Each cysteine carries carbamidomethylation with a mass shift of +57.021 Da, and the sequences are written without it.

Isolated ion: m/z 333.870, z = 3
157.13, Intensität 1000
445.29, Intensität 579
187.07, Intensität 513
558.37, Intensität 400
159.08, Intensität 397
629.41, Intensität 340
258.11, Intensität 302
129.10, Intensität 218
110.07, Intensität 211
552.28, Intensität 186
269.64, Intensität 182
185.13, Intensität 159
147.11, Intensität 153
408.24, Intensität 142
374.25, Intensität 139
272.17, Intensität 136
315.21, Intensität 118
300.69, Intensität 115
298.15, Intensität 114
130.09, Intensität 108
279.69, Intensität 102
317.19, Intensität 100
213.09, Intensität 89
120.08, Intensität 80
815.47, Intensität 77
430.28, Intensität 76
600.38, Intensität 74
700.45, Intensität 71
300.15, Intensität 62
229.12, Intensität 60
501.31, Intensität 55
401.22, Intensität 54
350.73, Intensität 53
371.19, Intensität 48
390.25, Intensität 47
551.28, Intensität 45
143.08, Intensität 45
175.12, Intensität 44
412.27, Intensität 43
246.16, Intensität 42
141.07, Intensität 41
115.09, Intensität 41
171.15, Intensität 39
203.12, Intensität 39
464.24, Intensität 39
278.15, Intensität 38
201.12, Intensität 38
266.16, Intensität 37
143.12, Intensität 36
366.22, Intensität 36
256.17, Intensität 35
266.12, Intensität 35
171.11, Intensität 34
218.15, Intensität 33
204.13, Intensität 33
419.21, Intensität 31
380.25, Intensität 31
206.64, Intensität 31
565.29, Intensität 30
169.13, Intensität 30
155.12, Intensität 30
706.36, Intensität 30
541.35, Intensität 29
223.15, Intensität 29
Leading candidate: AIDAALAARK (prob. 99%)
Formula: C43H78N14O13
Theoretical neutral mass: 998.5873 Da
Cleavages seen: 7 of 9
Source protein: Delta-1-pyrroline-5-carboxylate dehydrogenase, mitochondrial (Aldh4a1, Q8CHT0)
Residues the ladder does not order: A1-I2, A8-R9
Fragment ions: a2+ = 157.13, y4+ = 445.29, int. DA = 187.07, y5+ = 558.37, int. DA-CO = 159.08, y6+ = 629.41, int. DAA = 258.11, y1-H2O+ = 129.10, b2+ = 185.13, y1+ = 147.11, y8++ = 408.24, y3+ = 374.25, y6++ = 315.21, y1-NH3+ = 130.09, y5++ = 279.69, y8+ = 815.47, y7+ = 700.45, b3+ = 300.15, int. ID = 229.12, y7++ = 350.73, b4+ = 371.19, int. AA = 143.08, int. LAAR = 412.27, int. AA-CO = 115.09, int. ID-CO = 201.12, y5-NH3+ = 541.35, y4++ = 223.15

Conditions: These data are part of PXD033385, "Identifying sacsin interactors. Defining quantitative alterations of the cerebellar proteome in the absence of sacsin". The study's record names Homo sapiens and Mus musculus. Recorded for this sample: strain: C57BL/6; material: cerebellum; genotype: wild type; extract: whole tissue lysate (8 M urea); method: Orbitrap Exploris 480. The peptides come from proteins digested with trypsin. The peptide ions were fragmented by HCD.